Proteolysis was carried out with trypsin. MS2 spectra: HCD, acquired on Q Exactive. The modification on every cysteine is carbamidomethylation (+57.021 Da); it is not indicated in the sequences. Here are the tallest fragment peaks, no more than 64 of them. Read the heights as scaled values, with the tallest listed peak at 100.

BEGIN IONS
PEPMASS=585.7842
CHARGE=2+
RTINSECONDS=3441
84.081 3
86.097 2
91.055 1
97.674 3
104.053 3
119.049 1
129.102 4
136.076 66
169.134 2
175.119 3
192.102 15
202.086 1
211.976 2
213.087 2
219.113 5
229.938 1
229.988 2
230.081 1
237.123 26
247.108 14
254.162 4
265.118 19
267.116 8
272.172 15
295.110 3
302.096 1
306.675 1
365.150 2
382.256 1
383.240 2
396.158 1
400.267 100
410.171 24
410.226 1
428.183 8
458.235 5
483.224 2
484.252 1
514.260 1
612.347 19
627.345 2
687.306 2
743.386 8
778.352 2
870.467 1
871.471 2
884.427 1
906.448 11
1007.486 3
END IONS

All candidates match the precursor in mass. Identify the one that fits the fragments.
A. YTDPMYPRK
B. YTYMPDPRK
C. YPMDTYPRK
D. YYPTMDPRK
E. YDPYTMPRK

Pick B, YTYMPDPRK.

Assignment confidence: very strong, 99%
Assigned peaks:
K-NH3 immonium: 84.081
M immonium: 104.053
y1-H2O: 129.102
Y immonium: 136.076
internal PD: 213.087
a2: 237.123
b2-H2O: 247.108
internal PR: 254.162
b2: 265.118
internal YM-CO: 267.116
internal YM: 295.110
y5++: 306.675
y3-H2O: 382.256
y3-NH3: 383.240
internal TYM: 396.158
y3: 400.267
b3-H2O: 410.171
b3: 428.183
y5: 612.347
y6: 743.386
y7: 906.448